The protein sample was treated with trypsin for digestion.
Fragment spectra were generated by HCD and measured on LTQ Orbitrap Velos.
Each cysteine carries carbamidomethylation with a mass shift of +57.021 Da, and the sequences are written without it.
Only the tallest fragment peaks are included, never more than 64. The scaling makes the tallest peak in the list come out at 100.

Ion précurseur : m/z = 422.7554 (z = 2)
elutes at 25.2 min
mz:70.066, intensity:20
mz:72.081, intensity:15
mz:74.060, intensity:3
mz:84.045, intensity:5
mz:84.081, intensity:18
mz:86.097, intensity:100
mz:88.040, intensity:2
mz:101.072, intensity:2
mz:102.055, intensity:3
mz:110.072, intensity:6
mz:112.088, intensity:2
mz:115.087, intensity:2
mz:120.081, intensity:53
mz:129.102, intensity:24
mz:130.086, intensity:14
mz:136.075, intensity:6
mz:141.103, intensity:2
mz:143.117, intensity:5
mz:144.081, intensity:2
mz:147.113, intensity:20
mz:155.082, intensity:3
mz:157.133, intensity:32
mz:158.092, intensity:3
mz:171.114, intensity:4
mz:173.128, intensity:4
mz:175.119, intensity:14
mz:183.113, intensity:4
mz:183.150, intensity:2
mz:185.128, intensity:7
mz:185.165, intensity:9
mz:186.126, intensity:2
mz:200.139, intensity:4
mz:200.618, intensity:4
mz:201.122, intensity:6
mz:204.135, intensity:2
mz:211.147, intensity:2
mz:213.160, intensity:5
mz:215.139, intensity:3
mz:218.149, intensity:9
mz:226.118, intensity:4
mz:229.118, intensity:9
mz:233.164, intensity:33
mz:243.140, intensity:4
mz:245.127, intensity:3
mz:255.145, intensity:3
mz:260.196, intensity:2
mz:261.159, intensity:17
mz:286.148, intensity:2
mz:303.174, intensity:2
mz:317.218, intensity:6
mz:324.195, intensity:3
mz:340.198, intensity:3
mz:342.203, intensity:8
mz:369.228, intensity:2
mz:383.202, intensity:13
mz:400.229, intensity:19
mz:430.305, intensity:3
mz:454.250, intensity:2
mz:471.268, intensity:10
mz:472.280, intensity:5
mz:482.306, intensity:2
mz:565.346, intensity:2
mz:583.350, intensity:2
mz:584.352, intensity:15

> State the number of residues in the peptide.
A total of 8 residues.

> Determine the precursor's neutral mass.
(m/z − 1.00728) × 2 = 843.496 Da.

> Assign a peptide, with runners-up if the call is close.
LFLAPGAR
ID confidence: 0.99

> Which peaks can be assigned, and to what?
y1 175.119
y3 303.174
y4 400.229
y4^2 200.618
y5 471.268
y6 584.352
b2 261.159
y1-17 158.092
y3-17 286.148
y4-17 383.202
a2 233.164
int PG 155.082
int LA-28 157.133
int LA 185.128
int APG 226.118
immonium P 70.066
immonium L/I 86.097
immonium R-17 112.088
immonium F 120.081

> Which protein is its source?
Regulator of G-protein signaling 9 (Rgs9, O54828), residues 353 to 360.

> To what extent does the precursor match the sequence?
The deviation from the calculated m/z of 422.7556 is -0.5 ppm.

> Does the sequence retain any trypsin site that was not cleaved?
No.